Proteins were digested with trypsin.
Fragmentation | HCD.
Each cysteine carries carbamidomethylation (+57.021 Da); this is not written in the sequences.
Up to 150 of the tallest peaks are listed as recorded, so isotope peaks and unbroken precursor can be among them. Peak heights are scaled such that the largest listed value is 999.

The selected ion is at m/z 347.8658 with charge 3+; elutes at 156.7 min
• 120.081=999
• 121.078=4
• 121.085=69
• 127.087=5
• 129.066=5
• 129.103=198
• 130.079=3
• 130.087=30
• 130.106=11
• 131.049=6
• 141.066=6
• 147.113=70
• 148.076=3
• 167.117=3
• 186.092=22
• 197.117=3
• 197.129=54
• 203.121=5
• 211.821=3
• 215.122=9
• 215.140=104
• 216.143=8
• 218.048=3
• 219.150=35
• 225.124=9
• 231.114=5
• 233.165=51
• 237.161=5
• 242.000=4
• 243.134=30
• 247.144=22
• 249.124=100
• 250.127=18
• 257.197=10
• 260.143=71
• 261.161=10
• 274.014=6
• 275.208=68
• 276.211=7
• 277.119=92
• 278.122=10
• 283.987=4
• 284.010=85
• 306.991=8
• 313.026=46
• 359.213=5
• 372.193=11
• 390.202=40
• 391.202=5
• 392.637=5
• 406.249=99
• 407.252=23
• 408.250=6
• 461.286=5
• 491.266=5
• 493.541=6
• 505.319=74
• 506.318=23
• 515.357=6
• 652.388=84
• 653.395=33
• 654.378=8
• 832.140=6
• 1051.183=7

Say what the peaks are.
120.081: imm F; 121.085: imm F 13C; 129.103: y1-H2O; 130.087: y1-NH3; 130.106: y1-H2O 13C; 147.113: y1; 215.140: internal EL-CO; 216.143: internal EL-CO 13C; 219.150: internal FV-CO; 225.124: internal EL-H2O; 233.165: internal LF-CO; 243.134: internal EL; 247.144: internal FV; 249.124: a2; 250.127: a2 13C; 257.197: y2-H2O; 260.143: internal MK; 261.161: internal LF; 275.208: y2; 276.211: y2 13C; 277.119: b2; 278.122: b2 13C; 359.213: internal VMK; 372.193: b3-H2O; 390.202: b3; 391.202: b3 13C; 406.249: y3; 407.252: y3 13C; 491.266: internal LFVM; 505.319: y4; 506.318: y4 13C; 652.388: y5; 653.395: y5 13C

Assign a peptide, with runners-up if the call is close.
FELFVMKK, 99%